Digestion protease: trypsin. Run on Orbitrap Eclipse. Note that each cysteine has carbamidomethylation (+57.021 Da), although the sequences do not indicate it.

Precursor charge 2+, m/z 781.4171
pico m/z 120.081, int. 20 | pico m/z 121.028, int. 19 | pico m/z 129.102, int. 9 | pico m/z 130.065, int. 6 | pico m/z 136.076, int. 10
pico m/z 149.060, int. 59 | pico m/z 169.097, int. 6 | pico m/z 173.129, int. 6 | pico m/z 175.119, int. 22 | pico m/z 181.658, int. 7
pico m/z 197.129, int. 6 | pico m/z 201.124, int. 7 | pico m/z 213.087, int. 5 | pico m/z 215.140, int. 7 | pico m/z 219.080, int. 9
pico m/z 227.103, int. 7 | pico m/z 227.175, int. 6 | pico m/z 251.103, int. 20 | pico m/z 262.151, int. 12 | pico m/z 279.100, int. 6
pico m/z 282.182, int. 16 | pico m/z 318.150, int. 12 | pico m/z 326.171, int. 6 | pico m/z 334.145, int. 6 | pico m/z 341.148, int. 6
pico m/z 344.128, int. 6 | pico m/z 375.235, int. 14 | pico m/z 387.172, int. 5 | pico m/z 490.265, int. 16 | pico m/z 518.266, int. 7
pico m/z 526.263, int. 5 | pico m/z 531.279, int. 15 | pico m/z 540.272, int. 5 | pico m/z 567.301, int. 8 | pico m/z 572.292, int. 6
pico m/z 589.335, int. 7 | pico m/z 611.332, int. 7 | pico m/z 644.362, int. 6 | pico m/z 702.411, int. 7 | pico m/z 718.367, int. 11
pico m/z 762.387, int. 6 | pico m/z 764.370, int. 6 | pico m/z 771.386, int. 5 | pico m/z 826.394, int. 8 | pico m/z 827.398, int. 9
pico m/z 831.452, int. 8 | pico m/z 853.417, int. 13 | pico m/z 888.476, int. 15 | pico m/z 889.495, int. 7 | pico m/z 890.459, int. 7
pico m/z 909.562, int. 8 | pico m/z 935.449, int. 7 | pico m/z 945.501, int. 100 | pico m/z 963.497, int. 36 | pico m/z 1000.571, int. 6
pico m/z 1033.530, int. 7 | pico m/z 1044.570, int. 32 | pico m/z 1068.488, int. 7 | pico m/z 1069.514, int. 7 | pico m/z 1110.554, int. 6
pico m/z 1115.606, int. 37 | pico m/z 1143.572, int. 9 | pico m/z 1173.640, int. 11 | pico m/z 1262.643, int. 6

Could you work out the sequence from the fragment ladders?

In neutral form, the 2+ precursor at m/z 781.4171 has a mass of 1560.820 Da.

y-ion series, C-terminus onward, starting at 19.018 (water plus a proton):
y1 175.119: +156.101 = R
y2 262.151: +87.032 = S
y3 375.235: +113.084 = L/I
y4 490.265: +115.030 = D
y5 589.335: +99.070 = V
y6 702.411: +113.076 = L/I
y7 831.452: +129.041 = E
y8 888.476: +57.024 = G
y9 945.501: +57.025 = G
y10 1044.570: +99.069 = V
y11 1115.606: +71.036 = A
y12 1262.643: +147.037 = M(+15.99)
The gap from the last y ion to the whole peptide (MH+) is 299.18, which corresponds to an unread stretch

b series, read from the N-terminus, starting from a proton (1.007):
b2 201.124: +200.117 = possibly L/I + S, or T + V
b 518.266: +317.142 = an unread stretch

The complement of y 1262.643 lies 99.07 from b 201.124: V

These singly charged ions give only part of the sequence: {200.117}VM(ox)AVGGELVDLSR. L = Leu or Ile.

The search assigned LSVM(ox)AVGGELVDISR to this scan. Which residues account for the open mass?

- LS: calculated 200.116, observed 200.117
Whole peptide: calculated 1560.818 Da, measured 1560.820.

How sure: 0.99
Peak annotations: 175.12 y_1, 262.15 y_2, 375.24 y_3, 490.27 y_4, 589.34 y_5, 702.41 y_6, 831.45 y_7, 888.48 y_8, 945.50 y_9, 1044.57 y_10, 1115.61 y_11, 1262.64 y_12, 201.12 b_2, 518.27 b_5, 282.18 b_3-H2O, 173.13 a_2, 318.15 VM(ox)A internal, 334.15 SVM(ox) internal